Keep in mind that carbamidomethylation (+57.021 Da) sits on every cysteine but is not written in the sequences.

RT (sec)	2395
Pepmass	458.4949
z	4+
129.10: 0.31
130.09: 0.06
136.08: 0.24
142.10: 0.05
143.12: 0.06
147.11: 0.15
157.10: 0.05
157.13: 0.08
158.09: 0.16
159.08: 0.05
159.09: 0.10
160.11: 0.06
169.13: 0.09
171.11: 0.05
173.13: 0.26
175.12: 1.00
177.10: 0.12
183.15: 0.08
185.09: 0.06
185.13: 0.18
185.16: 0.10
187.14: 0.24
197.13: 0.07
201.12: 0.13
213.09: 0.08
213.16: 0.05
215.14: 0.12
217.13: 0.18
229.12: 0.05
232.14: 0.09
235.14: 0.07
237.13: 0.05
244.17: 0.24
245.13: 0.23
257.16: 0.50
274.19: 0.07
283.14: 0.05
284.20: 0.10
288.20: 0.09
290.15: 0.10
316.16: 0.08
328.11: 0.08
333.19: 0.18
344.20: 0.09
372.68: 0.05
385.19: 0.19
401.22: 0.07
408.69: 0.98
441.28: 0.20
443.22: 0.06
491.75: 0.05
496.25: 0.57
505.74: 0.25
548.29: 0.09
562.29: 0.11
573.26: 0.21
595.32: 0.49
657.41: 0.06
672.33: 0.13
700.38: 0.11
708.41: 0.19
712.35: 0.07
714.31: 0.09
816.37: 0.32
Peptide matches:
#1 VHEAHGAGGPPLIVYTGR [99%]
Modifications: none | Monoisotopic mass: 1829.9537 Da | Precursor mass error: -1.7 ppm | Explained intensity: 47% | Bonds covered: 9 of 17 | Species: Myxococcus xanthus | Precursor neutral mass: 1829.950 Da
Fragment assignments: y1 (175.12), b9 2+ (408.69), y4 (496.25), y5 (595.32), b9 (816.37), b11 2+ (505.74), imm. Y (136.08), y6 (708.41), y3 (333.19), y1-NH3 (158.09), b12 2+ (562.29), int. IV-CO (185.16), y2 (232.14), y3-NH3 (316.16), int. IV (213.16), b2 (237.13), int. TG (159.08)

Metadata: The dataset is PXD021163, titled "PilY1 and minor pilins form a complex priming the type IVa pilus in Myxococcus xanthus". Species sampled: Myxococcus xanthus DK 1622. Conditions of this sample: strain: DK1622 derivative. Protease for the digest: trypsin. For these measurements the instrument was Q Exactive.